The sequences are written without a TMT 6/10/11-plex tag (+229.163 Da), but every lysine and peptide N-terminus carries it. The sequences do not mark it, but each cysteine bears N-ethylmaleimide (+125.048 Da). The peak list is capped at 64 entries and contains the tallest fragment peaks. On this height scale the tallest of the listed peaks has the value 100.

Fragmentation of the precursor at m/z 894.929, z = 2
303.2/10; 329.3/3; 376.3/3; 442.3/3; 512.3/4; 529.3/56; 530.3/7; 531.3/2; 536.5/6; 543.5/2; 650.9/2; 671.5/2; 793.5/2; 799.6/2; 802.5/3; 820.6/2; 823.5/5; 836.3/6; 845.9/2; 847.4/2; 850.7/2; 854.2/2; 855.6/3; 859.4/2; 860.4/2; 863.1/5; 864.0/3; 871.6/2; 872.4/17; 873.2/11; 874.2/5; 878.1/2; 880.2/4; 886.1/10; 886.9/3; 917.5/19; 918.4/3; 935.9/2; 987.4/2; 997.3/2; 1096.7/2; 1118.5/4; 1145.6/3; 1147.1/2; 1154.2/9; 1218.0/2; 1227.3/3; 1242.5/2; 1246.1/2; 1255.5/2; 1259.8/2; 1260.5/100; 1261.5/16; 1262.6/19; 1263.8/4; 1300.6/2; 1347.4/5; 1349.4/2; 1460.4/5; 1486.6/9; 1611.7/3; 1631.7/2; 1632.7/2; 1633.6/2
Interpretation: VLTQMDCDPEQR (prob. 99%)
PTMs: only the fixed ones
Formula: C71[13C]4H122N19[15N]O26S2
Share of listed intensity explained: 68%
Backbone bonds with an ion: 8 of 11
Protein: Dystonin (Dst, Q91ZU6)
Residues: 3182-3193
Precursor neutral mass: 1787.843 Da
Residues whose order the peaks leave open: T3-Q4, P9-E10, Q11-R12
Marked peaks: 303.2 = y2 | 329.3 = b1 | 442.3 = b2 | 512.3 = y4-NH3 | 529.3 = y4 | 530.3 = y4 M+1 | 671.5 = b4 | 802.5 = b5 | 854.2 = y6-H2O | 872.4 = y6 | 873.2 = y6 M+1 | 886.1 = prec-H2O^2+ | 917.5 = b6 | 918.4 = b6 M+1 | 1118.5 = y8 | 1145.6 = b7 | 1242.5 = b8-H2O | 1260.5 = b8 | 1261.5 = b8 M+1 | 1347.4 = y10 | 1486.6 = b10

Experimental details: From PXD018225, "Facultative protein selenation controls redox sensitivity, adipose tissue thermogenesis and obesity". In terms of species, the sample is from Mus musculus. Enzyme used for proteolysis: trypsin. Spectra from LTQ Orbitrap Velos, fragmentation method CID. Fragment tolerance: 0.5 m/z.